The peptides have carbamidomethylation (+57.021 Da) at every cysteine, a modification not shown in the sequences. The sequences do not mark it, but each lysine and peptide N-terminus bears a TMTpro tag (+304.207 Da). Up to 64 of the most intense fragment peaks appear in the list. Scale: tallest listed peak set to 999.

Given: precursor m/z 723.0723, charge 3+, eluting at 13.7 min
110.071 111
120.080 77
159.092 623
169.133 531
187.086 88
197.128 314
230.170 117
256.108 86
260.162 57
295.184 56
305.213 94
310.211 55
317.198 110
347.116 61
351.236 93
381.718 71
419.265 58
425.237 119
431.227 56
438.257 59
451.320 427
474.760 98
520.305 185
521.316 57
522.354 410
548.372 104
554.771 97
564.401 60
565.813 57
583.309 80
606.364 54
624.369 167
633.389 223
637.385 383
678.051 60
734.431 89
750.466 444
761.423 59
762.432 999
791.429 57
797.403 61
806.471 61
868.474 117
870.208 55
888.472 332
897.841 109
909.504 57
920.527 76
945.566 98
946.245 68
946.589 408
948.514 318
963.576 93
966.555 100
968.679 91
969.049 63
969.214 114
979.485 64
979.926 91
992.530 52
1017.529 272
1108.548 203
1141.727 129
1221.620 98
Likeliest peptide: NTLEWCLPVIDAK
Estimated confidence: 99%
Modified residues: only the fixed ones; Precursor mass error: -2.5 ppm; Matched intensity: 58%; Protein's organism: Homo sapiens; Order taken from the database: N1-T2, P8-V9
Explained peaks: imm. W at 159.092, int. PV-CO at 169.133, int. PV at 197.128, cleaved tag at 305.213, int. LPV at 310.211, int. WC at 347.116, int. PVID at 425.237, y1 at 451.320, b2 at 520.305, y2 at 522.354, b3 at 633.389, y3 at 637.385, y4 at 750.466, b4 at 762.432, y6 at 946.589, b5 at 948.514, b6 at 1108.548, b7 at 1221.620

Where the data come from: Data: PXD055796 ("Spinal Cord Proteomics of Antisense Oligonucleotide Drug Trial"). The analysed material came from Homo sapiens. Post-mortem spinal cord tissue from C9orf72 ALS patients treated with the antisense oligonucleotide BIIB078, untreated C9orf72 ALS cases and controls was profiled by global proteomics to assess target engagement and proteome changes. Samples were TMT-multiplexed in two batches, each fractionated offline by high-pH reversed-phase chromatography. The sample: run type: fraction series; material: spinal cord tissue; extract: high-pH reversed-phase peptide fraction; fraction: 06. Enzyme used for proteolysis: trypsin. Mass spectrometer: Orbitrap Astral. Fragmentation method: HCD.